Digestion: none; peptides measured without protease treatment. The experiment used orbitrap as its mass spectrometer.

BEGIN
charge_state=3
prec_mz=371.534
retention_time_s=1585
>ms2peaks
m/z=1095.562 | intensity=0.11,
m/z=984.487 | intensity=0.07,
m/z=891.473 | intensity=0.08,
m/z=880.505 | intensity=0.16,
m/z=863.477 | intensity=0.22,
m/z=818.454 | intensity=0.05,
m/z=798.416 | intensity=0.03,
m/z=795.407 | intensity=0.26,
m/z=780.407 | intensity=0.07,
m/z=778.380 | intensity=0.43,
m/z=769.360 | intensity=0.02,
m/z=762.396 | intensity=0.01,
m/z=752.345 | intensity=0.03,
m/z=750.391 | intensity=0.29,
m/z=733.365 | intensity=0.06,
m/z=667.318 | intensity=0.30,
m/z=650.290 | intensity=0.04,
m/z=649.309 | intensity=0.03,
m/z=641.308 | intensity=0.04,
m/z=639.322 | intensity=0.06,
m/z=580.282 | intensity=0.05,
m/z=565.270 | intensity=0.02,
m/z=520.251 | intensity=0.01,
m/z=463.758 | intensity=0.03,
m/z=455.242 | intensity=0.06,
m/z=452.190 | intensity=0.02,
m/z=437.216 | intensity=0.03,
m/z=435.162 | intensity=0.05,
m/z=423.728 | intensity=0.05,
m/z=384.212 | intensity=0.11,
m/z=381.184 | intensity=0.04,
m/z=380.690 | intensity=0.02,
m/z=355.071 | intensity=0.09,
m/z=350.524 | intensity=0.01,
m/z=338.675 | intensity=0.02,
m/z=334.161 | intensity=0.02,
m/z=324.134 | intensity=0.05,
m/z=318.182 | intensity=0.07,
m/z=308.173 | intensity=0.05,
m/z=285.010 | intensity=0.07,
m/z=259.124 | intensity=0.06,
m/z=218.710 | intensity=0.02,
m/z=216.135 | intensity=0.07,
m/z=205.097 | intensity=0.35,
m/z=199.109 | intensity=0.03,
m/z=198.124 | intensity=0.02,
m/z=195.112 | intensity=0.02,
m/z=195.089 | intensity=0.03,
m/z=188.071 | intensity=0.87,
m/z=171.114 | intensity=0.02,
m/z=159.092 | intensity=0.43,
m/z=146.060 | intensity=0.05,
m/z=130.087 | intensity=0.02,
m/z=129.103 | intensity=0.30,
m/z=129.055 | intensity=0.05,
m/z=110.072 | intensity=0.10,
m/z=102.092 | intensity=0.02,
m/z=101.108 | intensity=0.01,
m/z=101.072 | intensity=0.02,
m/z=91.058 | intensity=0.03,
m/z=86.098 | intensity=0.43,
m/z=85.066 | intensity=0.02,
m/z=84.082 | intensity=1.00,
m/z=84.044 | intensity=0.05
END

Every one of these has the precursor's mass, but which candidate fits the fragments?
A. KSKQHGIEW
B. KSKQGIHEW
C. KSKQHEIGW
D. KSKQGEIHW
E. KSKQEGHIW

Select E (KSKQEGHIW). Count the b and y ions that match: 5 for A, 5 for B, 5 for C, 6 for D and 8 for E.

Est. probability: 0.99
Fragment annotation:
205.097,y(1)+
318.182,y(2)+
455.242,y(3)+
641.308,y(5)+
769.360,y(6)+
984.487,y(8)+
216.135,b(2)+
795.407,b(7)+
752.345,y(6)-NH3+
198.124,b(2)-H2O+
199.109,b(2)-NH3+
778.380,b(7)-NH3+
891.473,b(8)-NH3+
101.108,a(1)+
308.173,internal-GHI
437.216,internal-EGHI
452.190,internal-QEGH
84.044,imm E-H2O
84.082,imm K-NH3
86.098,imm L/I
101.072,imm Q
110.072,imm H
159.092,imm W